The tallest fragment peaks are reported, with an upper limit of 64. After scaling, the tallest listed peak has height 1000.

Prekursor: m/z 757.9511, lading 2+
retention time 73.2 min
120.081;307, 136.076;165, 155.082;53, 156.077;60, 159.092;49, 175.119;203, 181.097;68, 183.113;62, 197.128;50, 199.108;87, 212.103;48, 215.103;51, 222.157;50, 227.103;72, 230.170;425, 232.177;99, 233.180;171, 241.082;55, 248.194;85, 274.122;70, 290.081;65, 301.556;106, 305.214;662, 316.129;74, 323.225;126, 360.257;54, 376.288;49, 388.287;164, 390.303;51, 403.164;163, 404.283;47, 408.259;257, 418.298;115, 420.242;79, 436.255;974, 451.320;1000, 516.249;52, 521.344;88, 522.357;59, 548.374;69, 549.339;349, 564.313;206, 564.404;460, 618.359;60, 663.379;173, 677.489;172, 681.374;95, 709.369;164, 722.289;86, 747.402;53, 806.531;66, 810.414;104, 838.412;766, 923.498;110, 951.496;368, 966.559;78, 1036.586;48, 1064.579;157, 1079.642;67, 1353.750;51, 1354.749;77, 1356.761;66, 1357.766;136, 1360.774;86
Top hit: [TMTpro]-MLC[Carbamidomethyl]EILK[TMTpro]
Reliability: almost certain, 99%
Formula: C55[13C]14H121N11[15N]4O17S2
Calculated mass: 1513.8857 Da
Precursor error: +1.3 ppm
Explained intensity: 60%
Cleavages seen: 6 of 6
Taxon: Rattus norvegicus
Neutral mass: 1513.888 Da
Identified fragments:
m/z 451.320: y1
m/z 564.404: y2
m/z 677.489: y3
m/z 806.531: y4
m/z 966.559: y5
m/z 1079.642: y6
m/z 436.255: b1
m/z 549.339: b2
m/z 709.369: b3
m/z 838.412: b4
m/z 951.496: b5
m/z 1064.579: b6
m/z 408.259: a1
m/z 521.344: a2
m/z 681.374: a3
m/z 810.414: a4
m/z 923.498: a5
m/z 1036.586: a6
m/z 274.122: int. LC[Carbamidomethyl]
m/z 290.081: int. C[Carbamidomethyl]E
m/z 403.164: int. LC[Carbamidomethyl]E
m/z 516.249: int. LC[Carbamidomethyl]EI
m/z 305.214: whole tag

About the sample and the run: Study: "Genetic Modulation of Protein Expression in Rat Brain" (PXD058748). This sample is of Rattus norvegicus origin. Sample details: material: whole brain. Protein cleavage by trypsin. The instrument was Orbitrap Fusion, and the fragmentation method was HCD.